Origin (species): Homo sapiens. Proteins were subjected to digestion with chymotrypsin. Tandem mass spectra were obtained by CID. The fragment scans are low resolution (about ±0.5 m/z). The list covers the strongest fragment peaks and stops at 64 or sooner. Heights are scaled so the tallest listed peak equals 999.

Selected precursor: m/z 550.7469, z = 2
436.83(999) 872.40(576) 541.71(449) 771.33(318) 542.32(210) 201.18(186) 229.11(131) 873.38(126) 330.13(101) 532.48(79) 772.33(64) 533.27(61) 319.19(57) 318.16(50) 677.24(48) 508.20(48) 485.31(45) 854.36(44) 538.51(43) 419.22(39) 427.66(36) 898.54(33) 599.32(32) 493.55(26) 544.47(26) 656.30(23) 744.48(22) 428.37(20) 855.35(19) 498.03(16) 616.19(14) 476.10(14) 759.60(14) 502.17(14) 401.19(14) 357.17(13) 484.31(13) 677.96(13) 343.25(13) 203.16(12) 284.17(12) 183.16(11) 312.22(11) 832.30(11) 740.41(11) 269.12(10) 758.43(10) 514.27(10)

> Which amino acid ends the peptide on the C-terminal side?
Leucine or isoleucine, L/I.

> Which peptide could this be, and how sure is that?
DITDGNSEHL
Conf.: high, 99%
Not ruled out: none close

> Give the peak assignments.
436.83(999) [y8^2] 872.40(576) [y8] 541.71(449) [precursor-H2O^2] 771.33(318) [y7] 542.32(210) [none] 201.18(186) [a2] 229.11(131) [b2] 873.38(126) [y8 13C] 330.13(101) [b3] 532.48(79) [none] 772.33(64) [y7 13C] 533.27(61) [none] 319.19(57) [none] 318.16(50) [none] 677.24(48) [none] 508.20(48) [none] 485.31(45) [y4] 854.36(44) [y8-H2O] 538.51(43) [none] 419.22(39) [none] 427.66(36) [y8-H2O^2] 898.54(33) [none] 599.32(32) [none] 493.55(26) [none] 544.47(26) [none] 656.30(23) [y6] 744.48(22) [none] 428.37(20) [none] 855.35(19) [none] 498.03(16) [none] 616.19(14) [none] 476.10(14) [none] 759.60(14) [none] 502.17(14) [none] 401.19(14) [none] 357.17(13) [none] 484.31(13) [none] 677.96(13) [none] 343.25(13) [none] 203.16(12) [none] 284.17(12) [none] 183.16(11) [none] 312.22(11) [none] 832.30(11) [b8] 740.41(11) [none] 269.12(10) [none] 758.43(10) [none] 514.27(10) [none]

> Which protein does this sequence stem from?
Vesicular integral-membrane protein VIP36 (LMAN2, Q12907), residues 45 to 54.

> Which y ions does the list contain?
y4, y6, y7 and y8.